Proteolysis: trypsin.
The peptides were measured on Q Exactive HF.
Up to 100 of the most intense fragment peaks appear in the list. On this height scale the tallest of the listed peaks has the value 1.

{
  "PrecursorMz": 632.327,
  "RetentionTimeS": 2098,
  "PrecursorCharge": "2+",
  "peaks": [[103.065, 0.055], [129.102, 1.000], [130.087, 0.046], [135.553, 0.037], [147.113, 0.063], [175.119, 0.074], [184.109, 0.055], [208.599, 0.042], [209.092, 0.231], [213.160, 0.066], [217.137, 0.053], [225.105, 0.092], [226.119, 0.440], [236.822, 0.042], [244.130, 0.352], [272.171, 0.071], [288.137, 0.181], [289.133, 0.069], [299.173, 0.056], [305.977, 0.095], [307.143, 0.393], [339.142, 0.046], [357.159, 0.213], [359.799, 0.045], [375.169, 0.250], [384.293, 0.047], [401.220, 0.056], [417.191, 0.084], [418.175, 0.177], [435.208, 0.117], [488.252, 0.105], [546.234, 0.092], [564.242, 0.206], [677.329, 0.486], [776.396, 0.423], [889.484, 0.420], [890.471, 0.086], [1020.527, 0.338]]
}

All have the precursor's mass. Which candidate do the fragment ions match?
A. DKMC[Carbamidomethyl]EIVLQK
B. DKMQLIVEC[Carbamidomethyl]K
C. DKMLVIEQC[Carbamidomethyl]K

C
b and y ions matched to peaks: 5 for A, 6 for B and 11 for C.

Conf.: secure
Labelled peaks:
- 147.11: y1+
- 307.14: y2+
- 435.21: y3+
- 564.24: y4+
- 677.33: y5+
- 776.40: y6+
- 889.48: y7+
- 1020.53: y8+
- 244.13: b2+
- 375.17: b3+
- 488.25: b4+
- 129.10: y1-H2O+
- 130.09: y1-NH3+
- 289.13: y2-H2O+
- 417.19: y3-H2O+
- 418.18: y3-NH3+
- 546.23: y4-H2O+
- 226.12: b2-H2O+
- 357.16: b3-H2O+
- 213.16: int. LV